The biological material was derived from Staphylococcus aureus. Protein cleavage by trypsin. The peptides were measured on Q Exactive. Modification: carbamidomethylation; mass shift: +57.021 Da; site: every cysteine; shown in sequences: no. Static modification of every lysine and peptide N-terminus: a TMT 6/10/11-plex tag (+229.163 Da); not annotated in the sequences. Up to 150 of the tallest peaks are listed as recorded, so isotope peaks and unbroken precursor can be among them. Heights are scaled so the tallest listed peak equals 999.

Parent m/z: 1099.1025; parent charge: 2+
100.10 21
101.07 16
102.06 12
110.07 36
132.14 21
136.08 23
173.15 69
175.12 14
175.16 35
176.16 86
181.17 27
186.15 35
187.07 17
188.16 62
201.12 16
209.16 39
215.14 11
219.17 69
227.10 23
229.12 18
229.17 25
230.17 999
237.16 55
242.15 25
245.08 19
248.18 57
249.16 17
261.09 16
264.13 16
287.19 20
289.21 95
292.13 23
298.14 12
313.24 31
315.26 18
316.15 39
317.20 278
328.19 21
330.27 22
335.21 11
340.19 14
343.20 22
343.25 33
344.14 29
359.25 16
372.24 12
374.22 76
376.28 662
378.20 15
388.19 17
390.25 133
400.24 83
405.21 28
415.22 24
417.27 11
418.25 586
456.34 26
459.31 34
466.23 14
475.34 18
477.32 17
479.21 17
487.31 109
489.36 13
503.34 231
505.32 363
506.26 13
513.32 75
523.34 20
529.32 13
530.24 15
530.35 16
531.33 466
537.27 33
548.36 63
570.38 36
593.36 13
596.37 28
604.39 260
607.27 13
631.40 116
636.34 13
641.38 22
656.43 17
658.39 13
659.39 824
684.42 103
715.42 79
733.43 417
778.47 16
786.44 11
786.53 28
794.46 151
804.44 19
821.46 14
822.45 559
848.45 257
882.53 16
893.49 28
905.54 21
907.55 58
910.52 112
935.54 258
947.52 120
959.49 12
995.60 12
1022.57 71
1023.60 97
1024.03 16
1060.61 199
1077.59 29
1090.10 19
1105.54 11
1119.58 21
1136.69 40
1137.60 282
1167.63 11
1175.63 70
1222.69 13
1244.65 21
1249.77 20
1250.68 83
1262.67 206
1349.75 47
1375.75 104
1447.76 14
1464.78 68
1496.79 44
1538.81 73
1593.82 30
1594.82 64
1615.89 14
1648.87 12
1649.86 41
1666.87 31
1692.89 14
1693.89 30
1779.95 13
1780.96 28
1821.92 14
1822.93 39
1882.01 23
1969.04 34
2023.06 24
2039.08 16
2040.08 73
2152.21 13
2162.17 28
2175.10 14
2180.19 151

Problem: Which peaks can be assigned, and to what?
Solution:
| m/z | ion |
|---|---|
| 376.28 | y1 +K |
| 505.32 | y2 +E |
| 604.39 | y3 +V |
| 733.43 | y4 +E |
| 848.45 | y5 +D |
| 947.52 | y6 +V |
| 1060.61 | y7 +L |
| 1175.63 | y8 +D |
| 1262.67 | y9 +S |
| 1375.75 | y10 +I |
| 1538.81 | y11 +Y |
| 1666.87 | y12 +Q |
| 1779.95 | y13 +I |
| 317.20 | b1 +S |
| 418.25 | b2 +T |
| 531.33 | b3 +I |
| 659.39 | b4 +Q |
| 822.45 | b5 +Y |
| 935.54 | b6 +I |
| 1022.57 | b7 +S |
| 1137.60 | b8 +D |
| 1250.68 | b9 +L |
| 1349.75 | b10 +V |
| 1464.78 | b11 +D |
| 1593.82 | b12 +E |
| 1692.89 | b13 +V |
| 1821.92 | b14 +E |
| 359.25 | y1-17 |
| 487.31 | y2-18 |
| 715.42 | y4-18 |
| 1244.65 | y9-18 |
| 1648.87 | y12-18 |
| 1649.86 | y12-17 |
| 400.24 | b2-18 |
| 513.32 | b3-18 |
| 641.38 | b4-18 |
| 804.44 | b5-18 |
| 1119.58 | b8-18 |
| 1447.76 | b11-17 |
| 289.21 | a1 |
| 390.25 | a2 |
| 503.34 | a3 |
| 631.40 | a4 |
| 794.46 | a5 |
| 907.55 | a6 |
| 1222.69 | a9 |
| 1090.10 | p-18^2 |
| 201.12 | internal-IS |
| 215.14 | internal-TI |
| 229.12 | internal-DL |
| 242.15 | internal-IQ |
| 245.08 | internal-DE |
| 264.13 | internal-QY-28 |
| 292.13 | internal-QY |
| 298.14 | internal-ISD-18 |
| 316.15 | internal-ISD |
| 328.19 | internal-DLV |
| 343.20 | internal-TIQ |
| 344.14 | internal-VDE |
| 405.21 | internal-IQY |
| 415.22 | internal-SDLV |
| 479.21 | internal-YISD |
| 101.07 | imm Q |
| 102.06 | imm E |
| 136.08 | imm Y |
| 230.17 | intact tag |
| 1780.96 | y13 M+1 |

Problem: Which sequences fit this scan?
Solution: STIQYISDLVDEVEK
Certainty: 99%
Alternative assignments: none